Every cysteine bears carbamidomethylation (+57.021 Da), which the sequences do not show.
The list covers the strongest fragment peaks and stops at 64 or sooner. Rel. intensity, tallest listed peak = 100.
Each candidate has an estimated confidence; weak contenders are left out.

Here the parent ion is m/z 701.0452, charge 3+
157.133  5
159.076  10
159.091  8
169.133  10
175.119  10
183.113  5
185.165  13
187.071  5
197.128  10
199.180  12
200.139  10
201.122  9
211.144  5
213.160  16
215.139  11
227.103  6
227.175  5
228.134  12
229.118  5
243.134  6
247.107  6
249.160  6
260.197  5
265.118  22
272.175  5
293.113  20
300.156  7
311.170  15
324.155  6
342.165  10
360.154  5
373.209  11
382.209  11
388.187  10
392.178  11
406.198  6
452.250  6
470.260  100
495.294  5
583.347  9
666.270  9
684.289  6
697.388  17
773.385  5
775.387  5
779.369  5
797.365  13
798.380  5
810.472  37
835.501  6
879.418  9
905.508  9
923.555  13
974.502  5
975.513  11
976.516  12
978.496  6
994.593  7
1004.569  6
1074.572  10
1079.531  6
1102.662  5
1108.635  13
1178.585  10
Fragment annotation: 373.209 [y3+]; 470.260 [y4+]; 583.347 [y5+]; 697.388 [y6+]; 810.472 [y7+]; 923.555 [y8+]; 994.593 [y9+]; 1108.635 [y10+]; 293.113 [b2+]; 406.198 [b3+]; 684.289 [b5+]; 797.365 [b6+]; 1178.585 [b10+]; 452.250 [y4-H2O+]; 388.187 [b3-H2O+]; 666.270 [b5-H2O+]; 779.369 [b6-H2O+]; 265.118 [a2+]; 169.133 [int PV-CO]; 197.128 [int PV]; 199.180 [int IL-CO]; 200.139 [int LN-CO]; 201.122 [int DL-CO]; 211.144 [int LP]; 227.103 [int PE]; 227.175 [int IL]; 228.134 [int LN]; 229.118 [int DL]; 311.170 [int PVN]; 324.155 [int PPE]; 382.209 [int PVNA]; 495.294 [int PVNAI]
Candidate: EYIYDLPVNAILNIPPEK - 99%
Calculated monoisotopic mass: 2100.1143 Da | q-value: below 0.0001 | Source protein: DNA-directed RNA polymerase subunit beta' (rpoC, O67763) | Species: Aquifex aeolicus | Measured neutral mass: 2100.114 Da | Order not shown by the fragments: E1-Y2, Y4-D5, P7-V8, P16-K18

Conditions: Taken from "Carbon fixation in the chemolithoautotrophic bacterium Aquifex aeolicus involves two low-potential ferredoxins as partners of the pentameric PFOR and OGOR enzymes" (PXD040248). Species sampled: Aquifex aeolicus. The proteins had been digested by trypsin. Fragmentation was carried out by HCD, with Q Exactive as the instrument.